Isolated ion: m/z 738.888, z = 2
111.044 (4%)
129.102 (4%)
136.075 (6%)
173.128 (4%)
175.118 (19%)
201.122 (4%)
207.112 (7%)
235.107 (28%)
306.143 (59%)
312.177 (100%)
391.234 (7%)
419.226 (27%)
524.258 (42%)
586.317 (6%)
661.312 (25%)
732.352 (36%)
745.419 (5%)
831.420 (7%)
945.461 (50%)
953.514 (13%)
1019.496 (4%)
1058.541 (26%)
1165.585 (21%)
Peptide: AYALINVAHPDHR
Conf.: very strong
Competing matches: none
Modifications: none | Formula: C66H101N21O18 | Share of listed intensity explained: 96% | Backbone bonds with an ion: 10 of 12 | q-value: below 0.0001 | Protein: Acetyl-CoA hydrolase (NEZAVI_LOCUS13281, A0A9P0HMW4) | Protein positions: 455-467 | Species: Nezara viridula | Neutral mass: 1475.761 Da | Order not shown by the fragments: A1-Y2, P10-D11
Fragment annotation:
- 175.12: y(1)
- 312.18: y(2)
- 524.26: y(4)
- 661.31: y(5)
- 732.35: y(6)
- 831.42: y(7)
- 945.46: y(8)
- 1058.54: y(9)
- 586.32: y(10)^2
- 235.11: b(2)
- 306.14: b(3)
- 419.23: b(4)
- 745.42: b(7)
- 953.51: b(9)
- 1165.59: b(11)
- 207.11: a(2)
- 391.23: a(4)
- 136.08: imm. Y

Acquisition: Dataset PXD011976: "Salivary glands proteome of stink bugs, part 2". The sample was sourced from Nezara viridula. The peptides result from digestion with trypsin. Instrument = Q Exactive Plus.